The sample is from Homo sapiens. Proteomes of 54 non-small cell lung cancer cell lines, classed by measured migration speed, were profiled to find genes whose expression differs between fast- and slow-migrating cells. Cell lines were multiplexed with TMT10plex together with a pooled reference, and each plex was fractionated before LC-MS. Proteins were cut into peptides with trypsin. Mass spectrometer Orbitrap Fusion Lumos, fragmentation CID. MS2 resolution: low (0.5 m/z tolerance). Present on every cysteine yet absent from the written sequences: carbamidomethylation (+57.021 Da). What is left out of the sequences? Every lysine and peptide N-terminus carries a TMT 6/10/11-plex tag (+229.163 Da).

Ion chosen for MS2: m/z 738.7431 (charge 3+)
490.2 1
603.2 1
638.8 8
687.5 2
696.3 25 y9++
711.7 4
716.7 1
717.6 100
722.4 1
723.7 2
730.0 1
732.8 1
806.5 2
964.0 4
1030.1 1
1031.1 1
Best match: M[Oxidation]M[Oxidation]ALDREVQYLLNK
Confidence in the match: highly likely
Mods: oxidation on M1 and oxidation on M2 | Chemical formula: C91[13C]8H166N22[15N]2O28S2 | Precursor error: +5.5 ppm | Intensity explained: 16% | Bond coverage: 1 of 13 | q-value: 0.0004 | From protein: Hypoxia up-regulated protein 1 (HYOU1, Q9Y4L1) | Location: 895-908 | Precursor neutral mass: 2213.207 Da | Order not fixed by the main ion series: M1-D5, R6-K14